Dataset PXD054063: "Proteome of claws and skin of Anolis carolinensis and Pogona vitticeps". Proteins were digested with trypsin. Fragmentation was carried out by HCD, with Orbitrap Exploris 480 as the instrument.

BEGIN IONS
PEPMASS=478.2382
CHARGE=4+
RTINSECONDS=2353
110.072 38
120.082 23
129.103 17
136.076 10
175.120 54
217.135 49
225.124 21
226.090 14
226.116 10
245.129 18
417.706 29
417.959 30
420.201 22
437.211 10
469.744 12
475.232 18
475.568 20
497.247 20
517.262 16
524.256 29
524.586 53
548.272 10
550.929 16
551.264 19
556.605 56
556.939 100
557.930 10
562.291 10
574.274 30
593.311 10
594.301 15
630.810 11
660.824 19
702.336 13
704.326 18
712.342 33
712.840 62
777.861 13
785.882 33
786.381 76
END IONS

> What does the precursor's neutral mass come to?
A neutral mass of 1908.924 Da follows from (m/z − 1.00728) × 4.

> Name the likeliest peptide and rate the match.
1. [Acetyl]-SLPFYQRHHQHFDR - 99%

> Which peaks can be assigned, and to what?
imm(H) 110.072, imm(F) 120.082, imm(Y) 136.076, y1 175.120, b2-H2O 225.124, y12++++ 417.706, y12++++ isotope 417.959, y6++ 420.201, y3 437.211, y10+++ 475.232, y10+++ isotope 475.568, y11+++ 524.256, y11+++ isotope 524.586, y12+++ 556.605, y12+++ isotope 556.939, y4 574.274, y13+++ 594.301, y9++ 630.810, y5 702.336, y10++ 712.342, y11++ 785.882